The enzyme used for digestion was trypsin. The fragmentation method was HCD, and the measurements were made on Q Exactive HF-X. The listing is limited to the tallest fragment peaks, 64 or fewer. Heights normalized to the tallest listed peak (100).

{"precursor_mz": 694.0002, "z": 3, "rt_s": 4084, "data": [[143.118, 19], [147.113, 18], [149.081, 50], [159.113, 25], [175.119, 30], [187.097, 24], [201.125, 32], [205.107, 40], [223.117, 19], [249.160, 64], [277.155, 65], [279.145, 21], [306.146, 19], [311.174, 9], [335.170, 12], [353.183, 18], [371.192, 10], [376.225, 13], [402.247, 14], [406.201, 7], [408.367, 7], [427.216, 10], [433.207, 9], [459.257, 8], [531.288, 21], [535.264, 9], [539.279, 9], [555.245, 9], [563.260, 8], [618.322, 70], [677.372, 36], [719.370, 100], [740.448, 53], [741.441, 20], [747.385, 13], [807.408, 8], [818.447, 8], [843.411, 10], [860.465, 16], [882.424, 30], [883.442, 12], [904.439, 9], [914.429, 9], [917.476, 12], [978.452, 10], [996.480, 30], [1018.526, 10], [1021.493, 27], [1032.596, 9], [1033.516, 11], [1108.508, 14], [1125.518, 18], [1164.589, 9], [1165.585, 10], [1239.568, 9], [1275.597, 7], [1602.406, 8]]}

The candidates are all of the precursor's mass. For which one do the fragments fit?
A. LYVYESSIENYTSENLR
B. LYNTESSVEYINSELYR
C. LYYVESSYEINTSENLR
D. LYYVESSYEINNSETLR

Answer: A, LYVYESSIENYTSENLR. b and y ions matched: 12 for A, 2 for B, 7 for C and 4 for D.

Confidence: very high
Identified fragments: 719.370 [y6]; 618.322 [y5]; 277.155 [b2]; 249.160 [a2]; 201.125 [internal-SI]; 996.480 [y8]; 175.119 [y1]; 882.424 [y7]; 531.288 [y4]; 1125.518 [y9]; 1108.508 [y9-NH3]; 402.247 [y3]; 376.225 [b3]; 978.452 [y8-H2O]; 539.279 [b4]; 555.245 [internal-YVYE]; 433.207 [y7-NH3++]; 563.260 [y9++]